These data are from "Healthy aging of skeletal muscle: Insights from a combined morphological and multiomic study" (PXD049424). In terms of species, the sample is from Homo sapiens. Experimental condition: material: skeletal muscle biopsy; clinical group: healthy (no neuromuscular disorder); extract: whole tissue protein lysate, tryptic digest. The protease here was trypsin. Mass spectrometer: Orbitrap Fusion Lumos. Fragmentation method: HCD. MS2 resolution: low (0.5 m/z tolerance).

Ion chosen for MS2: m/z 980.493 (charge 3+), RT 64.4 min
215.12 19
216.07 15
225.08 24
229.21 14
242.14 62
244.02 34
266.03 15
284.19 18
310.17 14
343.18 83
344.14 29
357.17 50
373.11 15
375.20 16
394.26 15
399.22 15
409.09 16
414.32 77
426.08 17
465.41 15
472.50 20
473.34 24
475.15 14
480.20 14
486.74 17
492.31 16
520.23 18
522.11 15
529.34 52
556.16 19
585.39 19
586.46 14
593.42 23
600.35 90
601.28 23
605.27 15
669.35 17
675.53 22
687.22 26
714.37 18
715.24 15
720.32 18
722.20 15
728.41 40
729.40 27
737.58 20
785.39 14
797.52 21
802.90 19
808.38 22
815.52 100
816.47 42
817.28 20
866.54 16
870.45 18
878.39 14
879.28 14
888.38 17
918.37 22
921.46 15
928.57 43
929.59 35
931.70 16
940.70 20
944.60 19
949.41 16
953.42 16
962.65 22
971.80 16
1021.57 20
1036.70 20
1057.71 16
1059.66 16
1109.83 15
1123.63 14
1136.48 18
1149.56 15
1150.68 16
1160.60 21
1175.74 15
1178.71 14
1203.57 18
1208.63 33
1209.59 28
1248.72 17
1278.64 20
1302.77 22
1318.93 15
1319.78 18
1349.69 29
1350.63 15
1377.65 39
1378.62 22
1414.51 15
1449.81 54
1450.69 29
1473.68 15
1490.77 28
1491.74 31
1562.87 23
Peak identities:
- y3, 343.18
- y4, 414.32
- y5, 529.34
- y6, 600.35
- y7, 728.41
- y8, 815.52
- y9, 928.57
- y10, 1057.71
- y11, 1208.63
- y13, 1449.81
- y14, 1562.87
- y17 2+, 953.42
- b2, 242.14
- b3, 357.17
- b4, 520.23
- b10, 1149.56
- b11, 1278.64
- b12, 1377.65
- b13, 1490.77
- b14 2+, 802.90
- y2-NH3, 229.21
- y8-H2O, 797.52
- b8-H2O, 888.38
- a4, 492.31
- b15 2+ or b23 3+, 866.54
- y24 2+ or a12, 1349.69
- y6 iso1, 601.28
- y8 iso1, 816.47
- y11 iso1, 1209.59
- b12 iso1, 1378.62
- y13 iso1, 1450.69
- b13 iso1, 1491.74
Candidate sequences:
1. LQDYTGVEKDEVILQC(triox)EISKADAPVK (confidence 90%)
Mods: trioxidation on C16; Elemental formula: C126H207N31O47S; Monoisotopic mass: 2938.4481 Da; Share of listed intensity explained: 49%; Bonds covered: 18 of 25; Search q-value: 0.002; Precursor neutral mass: 2938.457 Da; Residues the ladder does not order: L1-Q2, T5-K9, P24-K26